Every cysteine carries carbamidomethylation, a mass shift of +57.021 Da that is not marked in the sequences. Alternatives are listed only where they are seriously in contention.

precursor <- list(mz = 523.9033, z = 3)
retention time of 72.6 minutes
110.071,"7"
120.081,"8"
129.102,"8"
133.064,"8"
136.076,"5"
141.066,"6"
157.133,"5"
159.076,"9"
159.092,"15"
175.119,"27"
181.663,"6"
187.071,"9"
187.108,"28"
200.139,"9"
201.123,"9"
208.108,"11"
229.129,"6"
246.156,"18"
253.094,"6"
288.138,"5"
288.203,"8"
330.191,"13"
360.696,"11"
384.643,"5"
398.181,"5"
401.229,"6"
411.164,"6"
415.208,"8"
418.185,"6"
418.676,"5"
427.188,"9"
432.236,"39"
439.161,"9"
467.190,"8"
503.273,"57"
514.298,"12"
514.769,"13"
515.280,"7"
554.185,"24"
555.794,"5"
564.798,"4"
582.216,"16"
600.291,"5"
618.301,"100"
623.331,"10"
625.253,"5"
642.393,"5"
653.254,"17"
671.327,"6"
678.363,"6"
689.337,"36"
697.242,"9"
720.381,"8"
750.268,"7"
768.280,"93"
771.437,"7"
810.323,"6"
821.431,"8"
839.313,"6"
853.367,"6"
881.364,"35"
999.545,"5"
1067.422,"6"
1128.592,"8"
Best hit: ADDHDVDLADAWAR (confidence 0.99)
Modified residues: none
Molecular formula: C66H96N20O25
Calculated monoisotopic mass: 1568.6855 Da
Error: +1.6 ppm
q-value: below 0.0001
Residues whose order the peaks leave open: A1-D2, D3-H4
Peak annotations: y(1) 175.119, y(2) 246.156, y(3) 432.236, y(4) 503.273, y(5) 618.301, y(6) 689.337, b(2) 187.071, b(4) 439.161, b(5) 554.185, b(6) 653.254, b(7) 768.280, b(7)²⁺ 384.643, b(8) 881.364, b(10) 1067.422, y(2)-NH3 229.129, y(3)-NH3 415.208, y(3)-NH3²⁺ 208.108, y(5)-H2O 600.291, y(6)-H2O 671.327, b(7)-H2O 750.268, a(2) 159.076, a(4) 411.164, a(8) 853.367, internal DH 253.094, internal DHDV 467.190, imm. H 110.071, imm. W 159.092
Probably co-isolated: DVNIEEVEKPELR, 3+, precursor 523.94. Ions: y(2) 288.203, y(4) 514.298, y(5) 642.393, y(6) 771.437, y(8) 999.545, y(9) 1128.592

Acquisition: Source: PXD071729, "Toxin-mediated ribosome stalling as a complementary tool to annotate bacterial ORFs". Species: Mycobacterium tuberculosis H37Rv. Proteins were cut into peptides with trypsin. Spectra from Orbitrap Eclipse.